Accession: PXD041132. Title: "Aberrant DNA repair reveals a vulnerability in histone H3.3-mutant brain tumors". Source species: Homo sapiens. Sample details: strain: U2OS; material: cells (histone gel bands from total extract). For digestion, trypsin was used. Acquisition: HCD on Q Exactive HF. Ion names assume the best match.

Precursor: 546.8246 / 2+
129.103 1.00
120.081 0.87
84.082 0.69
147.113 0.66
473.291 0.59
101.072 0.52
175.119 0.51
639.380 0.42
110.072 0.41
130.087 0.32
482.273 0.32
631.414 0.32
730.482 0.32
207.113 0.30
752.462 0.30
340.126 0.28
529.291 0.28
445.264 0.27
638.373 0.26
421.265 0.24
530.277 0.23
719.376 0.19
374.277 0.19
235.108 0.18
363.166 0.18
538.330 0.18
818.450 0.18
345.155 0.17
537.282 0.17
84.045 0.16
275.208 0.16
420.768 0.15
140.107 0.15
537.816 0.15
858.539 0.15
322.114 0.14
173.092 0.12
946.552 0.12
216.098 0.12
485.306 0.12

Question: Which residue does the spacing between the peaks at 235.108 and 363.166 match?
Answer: The spacing of 128.058 matches glutamine (Q), whose residue mass is 128.059.

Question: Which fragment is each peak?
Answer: y1 +K (147.113), y2 +K (275.208), y3 +V (374.277), y5 +KE (631.414), y6 +V (730.482), y7 +Q (858.539), y8^2 +S (473.291), b2 +FS (235.108), b3 +Q (363.166), b6 +VKE (719.376), b7 +V (818.450), y1-H2O (129.103), y1-NH3 (130.087), y4-H2O (485.306), y7-H2O^2 (420.768), y7-NH3^2 (421.265), b3-H2O (345.155), a2 (207.113), p-H2O^2 (537.816), SQ internal (216.098), imm. E-H2O (84.045), imm. K-NH3 (84.082), imm. Q (101.072), imm. F (120.081)

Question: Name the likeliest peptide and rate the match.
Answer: FSQVKEVKK (confidence 0.99)